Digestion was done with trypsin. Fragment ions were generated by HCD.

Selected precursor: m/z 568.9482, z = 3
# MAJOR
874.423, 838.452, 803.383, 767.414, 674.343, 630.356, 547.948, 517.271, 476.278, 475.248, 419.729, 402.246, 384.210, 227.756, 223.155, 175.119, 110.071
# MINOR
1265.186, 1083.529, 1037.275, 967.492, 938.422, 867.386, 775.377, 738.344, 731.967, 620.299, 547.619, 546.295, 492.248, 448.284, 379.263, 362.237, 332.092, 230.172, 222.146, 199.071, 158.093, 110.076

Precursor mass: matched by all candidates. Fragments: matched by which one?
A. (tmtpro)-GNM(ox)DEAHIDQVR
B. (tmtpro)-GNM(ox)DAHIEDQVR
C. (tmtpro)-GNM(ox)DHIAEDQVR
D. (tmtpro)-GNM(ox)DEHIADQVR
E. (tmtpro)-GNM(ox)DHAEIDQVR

(A)

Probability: 0.99
Assignments:
ion	m/z
y1	175.119
y3	402.246
y4	517.271
y5	630.356
y6	767.414
y6^2+	384.210
y7	838.452
y7^2+	419.729
y8	967.492
b1	362.237
b2	476.278
b4	738.344
b5	867.386
b6	938.422
y1-NH3	158.093
y8-H2O^2+	475.248
b4-CH4SO	674.343
b5-CH4SO	803.383
b6-CH4SO	874.423
a2	448.284
parent-CH4SO^3+	547.619
imm H	110.071
parent-CH4SO^3+ isotope	547.948